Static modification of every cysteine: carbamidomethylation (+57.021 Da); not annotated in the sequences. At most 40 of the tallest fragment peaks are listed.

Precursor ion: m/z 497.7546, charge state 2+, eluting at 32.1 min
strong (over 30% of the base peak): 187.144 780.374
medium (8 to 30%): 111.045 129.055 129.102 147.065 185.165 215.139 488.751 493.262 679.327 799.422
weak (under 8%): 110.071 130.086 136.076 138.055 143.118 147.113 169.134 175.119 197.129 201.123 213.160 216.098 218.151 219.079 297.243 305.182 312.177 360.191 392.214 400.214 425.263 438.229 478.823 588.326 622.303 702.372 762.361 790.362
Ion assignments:
m/z 147.11: y1
m/z 218.15: y2
m/z 305.18: y3
m/z 392.21: y4
m/z 493.26: y5
m/z 622.30: y6
m/z 679.33: y7
m/z 780.37: y8
m/z 215.14: b2
m/z 129.10: y1-H2O
m/z 130.09: y1-NH3
m/z 201.12: y2-NH3
m/z 762.36: y8-H2O
m/z 438.23: y9-H2O++
m/z 197.13: b2-H2O
m/z 187.14: a2
m/z 488.75: prec-H2O++
Match: TLTGETSSAK, secure, 99%
Mods: none; Calculated monoisotopic mass: 993.4979 Da; Explained intensity: 65%; Bond coverage: 8 of 9; Taxon: Homo sapiens; Stretches of unproven order: T1-L2

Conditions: The sample derives from Homo sapiens. MS/MS fragmentation: HCD.